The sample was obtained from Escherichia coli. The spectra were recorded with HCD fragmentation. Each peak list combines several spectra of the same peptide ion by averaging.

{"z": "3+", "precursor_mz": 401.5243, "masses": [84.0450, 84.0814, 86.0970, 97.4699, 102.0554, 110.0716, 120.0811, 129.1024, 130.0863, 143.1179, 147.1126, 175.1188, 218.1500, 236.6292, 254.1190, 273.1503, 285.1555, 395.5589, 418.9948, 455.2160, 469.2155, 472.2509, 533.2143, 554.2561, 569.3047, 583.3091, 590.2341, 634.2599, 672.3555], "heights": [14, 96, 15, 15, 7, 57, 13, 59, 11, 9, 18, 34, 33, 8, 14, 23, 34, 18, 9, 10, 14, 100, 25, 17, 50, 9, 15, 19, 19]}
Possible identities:
1) RM(ox)NDTPPAER 90%
PTMs: oxidation on M2; Bond coverage: 4 of 9; From protein: Maltose/maltodextrin import ATP-binding protein MalK (malK, P68187); Residues: 66-75; Residues whose order the peaks leave open: R1-D4, P7-E9
Marked peaks:
  84.05 imm E-18
  102.06 imm E
  175.12 y1
  236.63 y4^2+
  285.16 y5^2+
  469.22 b4-64
  472.25 y4
  533.21 b4
  569.30 y5
  634.26 b5